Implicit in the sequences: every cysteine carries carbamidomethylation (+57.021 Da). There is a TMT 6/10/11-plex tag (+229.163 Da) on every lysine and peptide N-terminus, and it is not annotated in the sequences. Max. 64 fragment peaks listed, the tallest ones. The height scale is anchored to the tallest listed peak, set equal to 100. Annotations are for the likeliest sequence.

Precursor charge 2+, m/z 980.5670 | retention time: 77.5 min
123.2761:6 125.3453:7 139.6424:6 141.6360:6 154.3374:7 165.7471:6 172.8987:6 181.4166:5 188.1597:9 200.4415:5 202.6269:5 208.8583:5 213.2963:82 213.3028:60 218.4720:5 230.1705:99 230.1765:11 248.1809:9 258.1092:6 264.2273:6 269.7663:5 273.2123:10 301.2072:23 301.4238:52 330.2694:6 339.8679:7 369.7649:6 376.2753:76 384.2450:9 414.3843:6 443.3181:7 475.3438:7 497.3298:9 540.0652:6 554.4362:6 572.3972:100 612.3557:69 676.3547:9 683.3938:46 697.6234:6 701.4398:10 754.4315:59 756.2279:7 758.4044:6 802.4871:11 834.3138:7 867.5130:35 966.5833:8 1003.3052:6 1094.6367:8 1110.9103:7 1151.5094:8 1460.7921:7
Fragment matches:
ion	m/z
y1	376.2753
y2	475.3438
y3	572.3972
y4	701.4398
y5	802.4871
b1	301.2072
b4	676.3547
b2-CH4SO	384.2450
b3-CH4SO	497.3298
b4-CH4SO	612.3557
b5-CH4SO	683.3938
b6-CH4SO	754.4315
b7-CH4SO	867.5130
b8-CH4SO	966.5833
b9-CH4SO	1094.6367
a1	273.2123
internal DAA	258.1092
intact tag	230.1705
Best hit: AM[+15.9949]LDAALVQTEPVK [secure]
Mods: oxidation on M2; Elemental formula: C81[13C]8H152N18[15N]2O26S; Intensity explained: 60%; Bond coverage: 7 of 13; Organism: Mus musculus

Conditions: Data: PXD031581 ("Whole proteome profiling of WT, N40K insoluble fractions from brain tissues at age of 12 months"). The sample was taken from Mus musculus. Experimental condition: run type: fraction series; material: hippocampus; time: 12 months of age; extract: RIPA-insoluble fraction (8 M urea, 2% SDS); tmt mix: wild type and N40K transgenic; fraction: 15. The proteins had been digested by trypsin. Setup: Q Exactive HF, HCD.